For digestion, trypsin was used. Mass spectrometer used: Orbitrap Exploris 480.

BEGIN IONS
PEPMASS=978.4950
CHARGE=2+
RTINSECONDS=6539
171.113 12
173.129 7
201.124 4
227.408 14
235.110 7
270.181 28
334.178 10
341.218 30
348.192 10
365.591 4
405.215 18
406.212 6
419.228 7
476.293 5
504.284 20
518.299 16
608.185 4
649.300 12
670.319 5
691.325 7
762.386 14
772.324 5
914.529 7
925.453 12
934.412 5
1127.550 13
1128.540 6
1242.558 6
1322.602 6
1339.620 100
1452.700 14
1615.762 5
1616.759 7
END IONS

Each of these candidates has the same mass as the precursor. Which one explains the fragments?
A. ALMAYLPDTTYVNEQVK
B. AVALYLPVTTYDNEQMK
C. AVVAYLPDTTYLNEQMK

The answer is AVVAYLPDTTYLNEQMK, option C. Ion matches (b and y): 0 for A, 4 for B and 14 for C.

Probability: 99%
What each peak is:
- y3, 406.212
- y5, 649.300
- y6, 762.386
- y7, 925.453
- y9, 1127.550
- y10, 1242.558
- y11, 1339.620
- y11²⁺, 670.319
- y12, 1452.700
- y13, 1615.762
- b2, 171.113
- b3, 270.181
- b4, 341.218
- b5, 504.284
- y11-NH3, 1322.602
- int(VAY), 334.178
- int(AYL), 348.192
- y13+i, 1616.759